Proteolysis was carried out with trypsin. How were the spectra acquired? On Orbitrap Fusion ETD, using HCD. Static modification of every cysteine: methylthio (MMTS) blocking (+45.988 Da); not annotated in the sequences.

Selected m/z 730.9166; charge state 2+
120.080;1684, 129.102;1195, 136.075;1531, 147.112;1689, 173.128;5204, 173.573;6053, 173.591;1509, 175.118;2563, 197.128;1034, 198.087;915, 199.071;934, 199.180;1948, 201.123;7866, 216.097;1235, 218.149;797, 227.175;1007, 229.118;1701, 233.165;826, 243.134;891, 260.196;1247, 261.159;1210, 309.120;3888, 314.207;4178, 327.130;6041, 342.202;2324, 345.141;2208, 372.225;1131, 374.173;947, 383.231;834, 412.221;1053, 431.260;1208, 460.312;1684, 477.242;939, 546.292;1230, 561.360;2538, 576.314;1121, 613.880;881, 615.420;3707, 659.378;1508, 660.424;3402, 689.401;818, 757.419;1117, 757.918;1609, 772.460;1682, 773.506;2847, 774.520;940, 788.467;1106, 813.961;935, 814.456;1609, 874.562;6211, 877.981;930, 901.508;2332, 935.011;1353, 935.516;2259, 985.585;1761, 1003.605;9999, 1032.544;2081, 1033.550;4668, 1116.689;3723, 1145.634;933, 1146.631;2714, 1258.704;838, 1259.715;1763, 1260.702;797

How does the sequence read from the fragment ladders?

The precursor at m/z 730.9166 with charge 2+ has a neutral mass of 1459.819 Da.

The y series is read from the C-terminus and starts from water plus a proton (19.018):
y1 147.112: +128.094 = K
y2 260.196: +113.084 = L/I
y4 460.312: +200.116 = a gap that could be L/I + S, or T + V
y5 561.360: +101.048 = T
y6 660.424: +99.064 = V
y7 773.506: +113.082 = L/I
y8 874.562: +101.056 = T
y9 1003.605: +129.043 = E
y10 1116.689: +113.084 = L/I
From the final y ion to the whole peptide (MH+): 344.14 = an unassigned stretch

The steps fix <gap 344.14>LETLVT<gap 200.116>LK, where a mass stands for residues that they leave open. Leu and Ile weigh the same, so both are written L.

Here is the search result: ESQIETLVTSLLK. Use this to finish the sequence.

344.14: ESQ, 344.133 by calculation
200.116: SL, 200.116 by calculation
Its calculated mass is 1459.813 Da, and the precursor gives 1459.819.

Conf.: firm
Fragment ions:
147.112: y1 +K
260.196: y2 +L
460.312: y4 +SL
561.360: y5 +T
660.424: y6 +V
773.506: y7 +L
874.562: y8 +T
1003.605: y9 +E
1116.689: y10 +I
345.141: b3 +ESQ
129.102: y1-18
985.585: y9-18
613.880: y11-18^2+
199.071: b2-18
327.130: b3-18
314.207: int(TLV)